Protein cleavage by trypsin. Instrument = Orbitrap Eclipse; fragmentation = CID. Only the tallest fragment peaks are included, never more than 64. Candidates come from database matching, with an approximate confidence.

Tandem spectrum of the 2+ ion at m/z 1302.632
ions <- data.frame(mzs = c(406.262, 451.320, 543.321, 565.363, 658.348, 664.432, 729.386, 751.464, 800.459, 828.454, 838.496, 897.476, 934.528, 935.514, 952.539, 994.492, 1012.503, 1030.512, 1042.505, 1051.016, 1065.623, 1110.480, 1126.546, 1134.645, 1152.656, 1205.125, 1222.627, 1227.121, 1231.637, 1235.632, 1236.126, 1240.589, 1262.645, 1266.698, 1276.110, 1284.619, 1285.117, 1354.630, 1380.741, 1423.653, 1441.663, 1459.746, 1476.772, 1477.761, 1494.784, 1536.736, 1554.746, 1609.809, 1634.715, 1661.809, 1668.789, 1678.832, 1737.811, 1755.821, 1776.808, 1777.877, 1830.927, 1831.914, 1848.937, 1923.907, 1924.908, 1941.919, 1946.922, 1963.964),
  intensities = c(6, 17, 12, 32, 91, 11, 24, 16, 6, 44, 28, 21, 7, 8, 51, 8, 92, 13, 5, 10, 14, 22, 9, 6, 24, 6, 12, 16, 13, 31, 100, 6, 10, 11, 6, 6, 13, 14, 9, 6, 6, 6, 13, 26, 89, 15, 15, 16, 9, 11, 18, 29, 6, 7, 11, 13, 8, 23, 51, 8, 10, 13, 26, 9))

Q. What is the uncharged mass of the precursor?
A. It comes to 2603.249 Da, via (m/z − 1.00728) × 2.

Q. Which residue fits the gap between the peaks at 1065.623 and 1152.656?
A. They sit 87.033 apart, and that matches serine (S) (residue mass 87.032).

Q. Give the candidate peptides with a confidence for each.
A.
  (tmtpro)-THDAVS(ph)DNNNSINSSVNK(tmtpro), probability 0.99

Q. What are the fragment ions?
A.
ion	m/z
b7-H3PO4	1012.50
b3	658.35
y11	1494.78
y6	952.54
y15-H3PO4	1848.94
b5	828.45
y2	565.36
y13-H3PO4	1678.83
y5	838.50
y15	1946.92
y11-NH3	1477.76
b4	729.39
y8	1152.66
b7	1110.48
b6-H3PO4	897.48
b13-H3PO4	1668.79
y1	451.32
y4	751.46
y12	1609.81
b12-H3PO4	1554.75
y7	1065.62
b10-H3PO4	1354.63
b16-H3PO4	1941.92
y11-H2O	1476.77
b2	543.32
y13	1776.81
y3	664.43
y9	1266.70
y17-H3PO4 2+	1051.02
y10	1380.74
y16-H3PO4	1963.96
b8-H3PO4	1126.55
b12-H2O	1634.72
y6-NH3	935.51
y6-H2O	934.53
b14-H3PO4	1755.82
b1	406.26
b11-H3PO4	1441.66
b9-H3PO4	1240.59
a5	800.46
y8-H2O	1134.65

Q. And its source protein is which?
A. phosphatidate phosphatase (PF3D7_0303200, O77317), residues 259 to 276.